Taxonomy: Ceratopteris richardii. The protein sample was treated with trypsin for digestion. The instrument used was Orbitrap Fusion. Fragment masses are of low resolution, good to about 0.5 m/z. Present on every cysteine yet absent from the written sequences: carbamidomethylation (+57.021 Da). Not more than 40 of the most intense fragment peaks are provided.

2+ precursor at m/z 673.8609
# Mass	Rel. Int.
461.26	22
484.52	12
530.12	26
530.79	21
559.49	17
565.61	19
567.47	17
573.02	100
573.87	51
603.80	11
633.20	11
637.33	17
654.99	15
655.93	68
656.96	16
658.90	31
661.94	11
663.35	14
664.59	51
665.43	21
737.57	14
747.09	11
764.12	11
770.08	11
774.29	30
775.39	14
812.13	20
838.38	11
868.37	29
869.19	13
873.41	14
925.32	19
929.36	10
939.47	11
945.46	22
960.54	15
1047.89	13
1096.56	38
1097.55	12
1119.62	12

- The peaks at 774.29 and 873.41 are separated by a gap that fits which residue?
  Observed difference: 99.12. Matching residue: valine (V). Residue mass: 99.07.

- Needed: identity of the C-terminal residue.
  Lysine [K].

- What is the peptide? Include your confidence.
  EVASSVTVIANEK (high)

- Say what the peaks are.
  - y_4+, 461.26
- b_6+, 573.02
- p-H2O++, 664.59
- y_7+, 774.29
- y_7+ 13C, 775.39
- b_9-H2O+, 868.37
- b_9-H2O+ 13C, 869.19
- y_8+, 873.41
- b_10-H2O+, 939.47
- y_9+, 960.54

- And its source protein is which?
  Eukaryotic translation initiation factor 3 subunit J (KP509_01G111000, A0A8T2VJN2), residues 197 to 209.

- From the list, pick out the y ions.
  y4, y7, y8 and y9.

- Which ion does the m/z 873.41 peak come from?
  Assignment for m/z 873.41: y_8+, i.e. the last 8 residues (VTVIANEK), charge 1+.

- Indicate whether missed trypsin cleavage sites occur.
  None.